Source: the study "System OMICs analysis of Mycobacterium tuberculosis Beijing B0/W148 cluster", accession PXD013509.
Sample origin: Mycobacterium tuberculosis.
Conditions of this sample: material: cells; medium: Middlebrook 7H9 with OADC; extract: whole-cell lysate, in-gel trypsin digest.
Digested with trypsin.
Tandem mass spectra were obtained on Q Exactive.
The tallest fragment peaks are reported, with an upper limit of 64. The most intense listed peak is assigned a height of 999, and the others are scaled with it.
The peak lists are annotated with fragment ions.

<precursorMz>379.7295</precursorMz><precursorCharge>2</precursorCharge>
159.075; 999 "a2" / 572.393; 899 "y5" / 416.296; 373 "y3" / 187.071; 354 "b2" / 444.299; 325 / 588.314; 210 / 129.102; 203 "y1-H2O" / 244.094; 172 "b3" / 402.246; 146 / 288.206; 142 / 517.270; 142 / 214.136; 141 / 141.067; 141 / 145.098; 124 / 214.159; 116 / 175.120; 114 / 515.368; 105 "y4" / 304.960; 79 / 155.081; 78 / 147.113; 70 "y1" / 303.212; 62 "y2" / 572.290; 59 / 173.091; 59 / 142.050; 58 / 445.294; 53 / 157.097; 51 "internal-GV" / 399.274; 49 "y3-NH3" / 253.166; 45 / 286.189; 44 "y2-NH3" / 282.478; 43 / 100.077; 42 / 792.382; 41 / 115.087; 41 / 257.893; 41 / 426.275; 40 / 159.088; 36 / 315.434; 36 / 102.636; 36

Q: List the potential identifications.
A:
* DAGVIRK | 98%

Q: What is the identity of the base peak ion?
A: m/z 159.075: a2, the first 2 residues (DA), charge 1+, minus CO.